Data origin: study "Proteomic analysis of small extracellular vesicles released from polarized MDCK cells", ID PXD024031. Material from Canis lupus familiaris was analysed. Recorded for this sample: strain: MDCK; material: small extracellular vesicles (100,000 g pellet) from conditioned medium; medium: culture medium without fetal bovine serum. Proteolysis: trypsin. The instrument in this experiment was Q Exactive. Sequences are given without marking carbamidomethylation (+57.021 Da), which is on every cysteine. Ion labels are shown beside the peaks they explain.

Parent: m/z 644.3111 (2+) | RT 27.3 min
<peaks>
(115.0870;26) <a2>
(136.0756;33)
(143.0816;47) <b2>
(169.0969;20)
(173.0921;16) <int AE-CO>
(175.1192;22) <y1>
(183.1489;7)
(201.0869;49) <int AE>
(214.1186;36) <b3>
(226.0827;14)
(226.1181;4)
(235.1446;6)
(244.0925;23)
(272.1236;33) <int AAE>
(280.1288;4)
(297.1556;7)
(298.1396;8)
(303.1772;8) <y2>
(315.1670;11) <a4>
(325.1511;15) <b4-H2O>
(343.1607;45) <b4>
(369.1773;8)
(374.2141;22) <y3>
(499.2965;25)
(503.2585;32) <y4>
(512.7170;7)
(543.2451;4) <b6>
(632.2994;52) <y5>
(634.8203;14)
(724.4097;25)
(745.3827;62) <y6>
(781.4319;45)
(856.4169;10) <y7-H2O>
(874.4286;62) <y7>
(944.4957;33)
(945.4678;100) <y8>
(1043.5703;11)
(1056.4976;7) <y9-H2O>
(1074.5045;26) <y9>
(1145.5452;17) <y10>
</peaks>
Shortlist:
1. AAAEAELEEAQR (prob. 0.99)
PTMs: none
Formula: C52H86N16O22
Precursor mass error: -2.0 ppm
Backbone bonds with an ion: 10 of 11
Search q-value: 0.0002
Species: Canis lupus
Measured neutral mass: 1286.608 Da
Order taken from the database: none